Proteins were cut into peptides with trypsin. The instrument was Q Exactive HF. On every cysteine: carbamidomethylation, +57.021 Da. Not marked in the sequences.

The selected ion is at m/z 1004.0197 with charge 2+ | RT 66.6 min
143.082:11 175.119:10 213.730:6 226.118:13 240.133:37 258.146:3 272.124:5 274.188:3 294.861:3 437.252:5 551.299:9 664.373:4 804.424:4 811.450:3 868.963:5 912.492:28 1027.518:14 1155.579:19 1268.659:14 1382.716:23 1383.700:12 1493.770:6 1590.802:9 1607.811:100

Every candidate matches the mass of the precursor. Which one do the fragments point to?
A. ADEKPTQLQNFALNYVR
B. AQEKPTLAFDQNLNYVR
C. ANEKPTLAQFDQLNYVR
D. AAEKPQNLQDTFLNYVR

D (AAEKPQNLQDTFLNYVR).

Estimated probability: 99%
Fragment ions: 1607.81 [y13] | 240.13 [int EK-H2O] | 912.49 [y7] | 1382.72 [y11] | 1155.58 [y9] | 1268.66 [y10] | 1027.52 [y8] | 226.12 [int PQ] | 143.08 [b2] | 175.12 [y1] | 1590.80 [y13-NH3] | 551.30 [y4] | 437.25 [y3] | 272.12 [b3] | 664.37 [y5] | 804.42 [y13++] | 811.45 [y6] | 274.19 [y2] | 258.15 [int EK]